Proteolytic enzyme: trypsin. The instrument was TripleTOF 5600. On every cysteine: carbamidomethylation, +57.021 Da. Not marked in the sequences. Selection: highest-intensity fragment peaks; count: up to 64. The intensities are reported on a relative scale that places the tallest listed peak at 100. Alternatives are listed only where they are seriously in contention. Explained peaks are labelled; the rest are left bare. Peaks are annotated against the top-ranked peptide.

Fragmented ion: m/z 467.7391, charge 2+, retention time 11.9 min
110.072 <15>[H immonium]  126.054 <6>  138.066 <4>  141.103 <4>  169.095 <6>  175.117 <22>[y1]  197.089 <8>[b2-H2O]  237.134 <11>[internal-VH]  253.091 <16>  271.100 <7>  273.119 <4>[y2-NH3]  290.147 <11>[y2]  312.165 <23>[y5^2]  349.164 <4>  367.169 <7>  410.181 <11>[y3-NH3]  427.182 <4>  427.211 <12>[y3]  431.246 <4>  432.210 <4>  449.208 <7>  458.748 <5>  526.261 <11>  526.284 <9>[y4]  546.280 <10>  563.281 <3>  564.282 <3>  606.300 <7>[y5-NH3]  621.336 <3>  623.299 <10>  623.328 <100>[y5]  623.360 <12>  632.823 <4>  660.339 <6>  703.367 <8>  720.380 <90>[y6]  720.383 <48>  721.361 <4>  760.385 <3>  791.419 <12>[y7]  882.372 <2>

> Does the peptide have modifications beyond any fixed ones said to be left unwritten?
Yes, it carries acetylation on the N-terminus.

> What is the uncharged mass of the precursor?
In daltons, 933.464, from (m/z − 1.00728) × 2.

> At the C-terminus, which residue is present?
Arginine, written R.

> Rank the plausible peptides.
1) [+42.0106]-TAPPVHDR (prob. 99%)

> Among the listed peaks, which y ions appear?
y1, y2, y3, y4, y5, y6 and y7.